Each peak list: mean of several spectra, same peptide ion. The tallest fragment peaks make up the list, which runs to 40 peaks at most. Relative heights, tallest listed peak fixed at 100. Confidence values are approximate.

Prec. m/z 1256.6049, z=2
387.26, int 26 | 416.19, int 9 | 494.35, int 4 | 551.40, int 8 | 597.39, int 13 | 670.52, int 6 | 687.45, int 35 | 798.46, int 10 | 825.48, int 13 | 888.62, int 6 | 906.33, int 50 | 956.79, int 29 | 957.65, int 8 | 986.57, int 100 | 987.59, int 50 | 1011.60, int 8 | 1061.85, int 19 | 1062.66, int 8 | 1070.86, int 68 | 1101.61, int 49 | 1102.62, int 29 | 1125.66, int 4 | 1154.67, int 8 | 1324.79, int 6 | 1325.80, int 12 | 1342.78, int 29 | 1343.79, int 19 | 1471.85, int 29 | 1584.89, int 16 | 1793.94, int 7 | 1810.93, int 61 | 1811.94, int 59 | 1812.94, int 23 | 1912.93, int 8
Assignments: [(687.45, "y_5"), (986.57, "y_8 +GEI"), (1101.61, "y_9 +D"), (1342.78, "y_11 +QI"), (1471.85, "y_12 +E"), (1584.89, "y_13 +L"), (1810.93, "y_15 +PE"), (906.33, "y_15++"), (956.79, "y_16++ +T"), (1070.86, "y_18++ +PM"), (670.52, "y_5-NH3"), (1324.79, "y_11-H2O"), (1325.80, "y_11-NH3"), (1793.94, "y_15-NH3"), (1061.85, "y_18-H2O++"), (987.59, "y_8 M+1"), (1102.62, "y_9 M+1"), (1343.79, "y_11 M+1"), (1811.94, "y_15 M+1")]
Candidate: ASDVPMTPELEQIDGEIHDIFR
Confidence: high
Other candidates: -
Modifications: none; Chemical formula: C109H170N28O38S; Theoretical neutral mass: 2511.1952 Da; Matched intensity: 81%

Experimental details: Sample source (organism): Zea mays. Fragmentation was carried out by HCD. Fragment m/z values are accurate only to about 0.5.